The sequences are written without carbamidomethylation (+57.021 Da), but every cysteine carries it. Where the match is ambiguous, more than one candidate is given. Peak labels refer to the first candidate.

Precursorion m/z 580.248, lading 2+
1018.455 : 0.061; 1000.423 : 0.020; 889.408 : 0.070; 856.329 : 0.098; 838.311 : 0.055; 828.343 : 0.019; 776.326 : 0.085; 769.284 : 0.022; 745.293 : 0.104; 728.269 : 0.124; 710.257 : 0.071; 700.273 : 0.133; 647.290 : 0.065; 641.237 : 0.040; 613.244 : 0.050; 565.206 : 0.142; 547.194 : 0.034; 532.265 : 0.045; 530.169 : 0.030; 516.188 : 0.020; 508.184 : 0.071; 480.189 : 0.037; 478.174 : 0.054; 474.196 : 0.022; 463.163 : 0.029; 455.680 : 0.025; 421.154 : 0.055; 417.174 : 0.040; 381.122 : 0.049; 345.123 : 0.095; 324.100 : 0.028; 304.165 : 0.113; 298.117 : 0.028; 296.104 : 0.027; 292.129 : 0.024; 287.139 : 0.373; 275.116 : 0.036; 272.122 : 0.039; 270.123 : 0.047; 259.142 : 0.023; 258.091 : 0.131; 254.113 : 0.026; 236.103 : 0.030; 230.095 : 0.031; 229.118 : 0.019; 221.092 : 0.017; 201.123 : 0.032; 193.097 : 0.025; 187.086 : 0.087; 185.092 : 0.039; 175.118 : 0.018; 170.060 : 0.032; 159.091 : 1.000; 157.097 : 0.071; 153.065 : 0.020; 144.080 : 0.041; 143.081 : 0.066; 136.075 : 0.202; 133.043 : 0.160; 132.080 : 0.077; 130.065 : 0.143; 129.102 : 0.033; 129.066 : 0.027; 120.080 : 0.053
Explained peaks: 304.165 (y(2)), 185.092 (b(2)), 345.123 (b(3)), 508.184 (b(4)), 565.206 (b(5)), 728.269 (b(6)), 856.329 (b(7)), 547.194 (b(5)-H2O), 710.257 (b(6)-H2O), 838.311 (b(7)-H2O), 157.097 (a(2)), 480.189 (a(4)), 700.273 (a(6)), 193.097 (internal YG-CO), 221.092 (internal YG), 230.095 (internal PC-CO), 258.091 (internal PC), 292.129 (internal YQ), 296.104 (internal CY-CO), 324.100 (internal CY), 381.122 (internal CYG), 421.154 (internal PCY), 478.174 (internal PCYG), 641.237 (internal PCYGY), 133.043 (immonium C(cam)), 136.075 (immonium Y), 159.091 (immonium W)
Possible sequences:
- SPCYGYQWV - confident, 99%
Intensity explained: 60% | Backbone bonds with an ion: 6 of 8 | Protein match: Alpha-2-macroglobulin (A2M, P01023) | Protein positions: 429-437

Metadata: Material from Homo sapiens was analysed. Sample conditions: material: L-PRF conditioned medium; extract: conditioned medium, 3 kDa ultrafiltration. Cleaved with trypsin. Fragmentation: HCD; instrument: LTQ Orbitrap Elite.